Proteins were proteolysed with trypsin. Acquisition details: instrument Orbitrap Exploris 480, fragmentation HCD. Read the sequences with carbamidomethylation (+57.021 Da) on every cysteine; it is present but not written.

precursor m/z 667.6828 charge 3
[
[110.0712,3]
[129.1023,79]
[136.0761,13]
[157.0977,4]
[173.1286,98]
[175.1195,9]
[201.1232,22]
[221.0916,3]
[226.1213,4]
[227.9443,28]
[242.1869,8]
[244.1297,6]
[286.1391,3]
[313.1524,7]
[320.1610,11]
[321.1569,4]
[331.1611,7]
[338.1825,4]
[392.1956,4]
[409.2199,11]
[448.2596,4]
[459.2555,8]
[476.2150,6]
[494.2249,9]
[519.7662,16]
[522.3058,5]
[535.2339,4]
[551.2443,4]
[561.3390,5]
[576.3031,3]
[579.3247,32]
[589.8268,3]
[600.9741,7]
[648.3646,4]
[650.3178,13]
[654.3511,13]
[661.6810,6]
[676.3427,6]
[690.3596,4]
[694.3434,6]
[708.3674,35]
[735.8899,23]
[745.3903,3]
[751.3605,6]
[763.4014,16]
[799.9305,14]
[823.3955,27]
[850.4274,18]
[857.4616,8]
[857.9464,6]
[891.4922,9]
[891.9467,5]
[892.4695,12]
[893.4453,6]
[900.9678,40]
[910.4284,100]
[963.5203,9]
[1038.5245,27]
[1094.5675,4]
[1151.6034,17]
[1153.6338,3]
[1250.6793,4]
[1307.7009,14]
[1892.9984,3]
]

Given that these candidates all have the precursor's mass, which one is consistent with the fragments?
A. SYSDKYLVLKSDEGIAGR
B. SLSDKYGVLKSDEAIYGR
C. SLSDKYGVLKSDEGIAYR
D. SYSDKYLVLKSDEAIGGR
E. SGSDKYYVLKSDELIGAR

The answer is SLSDKYGVLKSDEGIAYR, option C.

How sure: 99%
Peak assignments:
129.10 → int GV-CO
136.08 → imm Y
157.10 → int GV
173.13 → a2
175.12 → y1
201.12 → b2
221.09 → int YG
242.19 → int LK
244.13 → int DK
313.15 → int SDK-H2O
320.16 → int YGV
321.16 → y2-NH3
331.16 → int SDK
338.18 → y2
392.20 → y3-NH3
409.22 → y3
448.26 → int KYGV
494.22 → int SDKY
519.77 → y9 2+
522.31 → y4
576.30 → y10 2+
579.32 → y5
589.83 → b11 2+
600.97 → y16 3+
654.35 → y12 2+
661.68 → parent-H2O 3+
690.36 → y6-H2O
694.34 → b6
708.37 → y6
735.89 → y13 2+
751.36 → b7
799.93 → y14 2+
823.40 → y7
850.43 → b8
891.95 → y16-H2O 2+
900.97 → y16 2+
910.43 → y8
963.52 → b9
1038.52 → y9
1151.60 → y10
1250.68 → y11
1307.70 → y12